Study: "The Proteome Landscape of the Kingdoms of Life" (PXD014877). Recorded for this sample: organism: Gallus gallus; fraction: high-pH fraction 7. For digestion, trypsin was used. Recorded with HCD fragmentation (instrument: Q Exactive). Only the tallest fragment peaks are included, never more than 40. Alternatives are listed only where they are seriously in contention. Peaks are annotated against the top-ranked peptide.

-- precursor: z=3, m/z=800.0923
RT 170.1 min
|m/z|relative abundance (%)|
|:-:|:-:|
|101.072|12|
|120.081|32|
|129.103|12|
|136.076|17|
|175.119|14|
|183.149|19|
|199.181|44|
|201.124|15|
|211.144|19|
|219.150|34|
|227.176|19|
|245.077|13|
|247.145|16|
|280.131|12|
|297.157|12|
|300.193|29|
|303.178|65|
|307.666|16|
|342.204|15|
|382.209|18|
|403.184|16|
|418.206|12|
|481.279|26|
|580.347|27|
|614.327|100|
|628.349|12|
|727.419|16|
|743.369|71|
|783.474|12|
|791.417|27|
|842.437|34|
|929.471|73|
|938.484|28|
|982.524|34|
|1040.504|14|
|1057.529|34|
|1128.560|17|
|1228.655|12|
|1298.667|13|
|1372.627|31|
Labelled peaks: y1 at 175.119, y2 at 303.178, y3 at 418.206, y5 at 614.327, y5++ at 307.666, y6 at 743.369, y7 at 842.437, y8 at 929.471, y9 at 1057.529, b2 at 247.145, b6 at 628.349, b7 at 727.419, b12 at 1228.655, y9-NH3 at 1040.504, a2 at 219.150, internal VT at 201.124, internal VVT at 300.193, internal PNGL at 382.209, internal TSVD at 403.184, internal PNGLV at 481.279, internal PNGLVV at 580.347, imm(Q) at 101.072, imm(F) at 120.081
Proposed sequence: FVPNGLVVTSVDIQSVEPVDQR
P(correct): 0.99
Next best: nothing close
Precursor error: +0.5 ppm
Explained intensity: 67%
From protein: Major vault protein (MVP, Q5ZMI4)
Species: Gallus gallus
Measured neutral mass: 2397.255 Da